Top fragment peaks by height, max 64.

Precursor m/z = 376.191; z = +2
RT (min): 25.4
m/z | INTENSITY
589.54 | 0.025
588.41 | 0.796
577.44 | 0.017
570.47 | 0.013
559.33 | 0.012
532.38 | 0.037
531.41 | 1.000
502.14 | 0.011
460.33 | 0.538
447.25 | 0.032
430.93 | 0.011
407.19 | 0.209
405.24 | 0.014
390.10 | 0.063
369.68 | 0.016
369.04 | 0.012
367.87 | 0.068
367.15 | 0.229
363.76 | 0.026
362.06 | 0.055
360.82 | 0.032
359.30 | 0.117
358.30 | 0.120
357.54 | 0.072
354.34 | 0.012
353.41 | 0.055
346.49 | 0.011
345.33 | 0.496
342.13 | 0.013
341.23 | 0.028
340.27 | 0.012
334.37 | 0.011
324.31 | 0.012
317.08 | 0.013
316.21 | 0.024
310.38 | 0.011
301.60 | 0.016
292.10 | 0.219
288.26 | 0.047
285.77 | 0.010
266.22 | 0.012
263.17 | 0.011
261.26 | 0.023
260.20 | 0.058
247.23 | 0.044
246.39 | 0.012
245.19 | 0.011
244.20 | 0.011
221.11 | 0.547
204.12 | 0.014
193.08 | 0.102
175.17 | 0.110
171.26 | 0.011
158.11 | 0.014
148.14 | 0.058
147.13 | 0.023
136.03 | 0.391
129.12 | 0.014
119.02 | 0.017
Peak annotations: 175.17 -> y1, 288.26 -> y2, 345.33 -> y3, 460.33 -> y4, 531.41 -> y5, 588.41 -> y6, 221.11 -> b2, 292.10 -> b3, 407.19 -> b4, 193.08 -> a2, 367.15 -> parent-H2O²⁺, 532.38 -> y5 isotope, 589.54 -> y6 isotope
Peptide matches:
  YGADGLR, confident, 99%
Modified residues: none
Calculated mass: 750.3661 Da
Matched intensity: 73%
Cleavages seen: 6 of 6
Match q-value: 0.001
Precursor neutral mass: 750.367 Da
Residues whose order the peaks leave open: none

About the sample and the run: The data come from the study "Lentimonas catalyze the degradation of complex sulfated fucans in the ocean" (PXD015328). Proteolytic enzyme: trypsin. The fragmentation method was CID, and the measurements were made on LTQ Orbitrap. Low-resolution MS/MS; allow 0.5 m/z on fragment masses.